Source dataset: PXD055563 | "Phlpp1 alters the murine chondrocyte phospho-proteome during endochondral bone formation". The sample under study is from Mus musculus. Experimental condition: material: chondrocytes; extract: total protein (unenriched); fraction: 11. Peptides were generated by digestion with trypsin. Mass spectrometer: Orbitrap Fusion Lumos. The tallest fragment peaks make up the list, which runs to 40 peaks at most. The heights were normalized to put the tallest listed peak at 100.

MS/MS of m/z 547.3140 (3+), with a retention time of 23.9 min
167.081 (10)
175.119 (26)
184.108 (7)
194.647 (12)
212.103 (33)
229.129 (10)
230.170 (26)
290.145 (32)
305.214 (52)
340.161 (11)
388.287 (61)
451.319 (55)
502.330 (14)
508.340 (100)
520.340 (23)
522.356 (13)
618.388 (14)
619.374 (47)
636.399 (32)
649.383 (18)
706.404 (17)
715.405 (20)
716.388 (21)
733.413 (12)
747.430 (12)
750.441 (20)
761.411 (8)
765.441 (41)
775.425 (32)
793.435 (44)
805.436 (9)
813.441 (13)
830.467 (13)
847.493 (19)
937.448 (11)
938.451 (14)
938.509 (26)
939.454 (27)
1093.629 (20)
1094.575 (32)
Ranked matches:
#1 K[+304.2071]SEGSPNQGK[+304.2071] 90%
#2 [+304.2071]-KSEGSPNQGK[+304.2071] 10%
These differ only in where the modification sits.
Molecular formula: C57[13C]14H120N16[15N]4O23; Precursor error: +0.9 ppm; Matched intensity: 60%; Backbone bonds with an ion: 8 of 9; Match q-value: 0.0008; Precursor neutral mass: 1638.920 Da; Residues whose order the peaks leave open: K1-S2
Annotation for the first candidate: int(PN-CO) (184.108), int(PN) (212.103), whole tag (305.214), int(PNQ) (340.161), y1 (451.319), b2-H2O (502.330), y2 (508.340), b2 (520.340), y3-H2O (618.388), y3-NH3 (619.374), y3 (636.399), b3 (649.383), b4 (706.404), y4-NH3 (733.413), y4 (750.441), a5 (765.441), b5-H2O (775.425), b5 (793.435), y5-NH3 (830.467), y5 (847.493)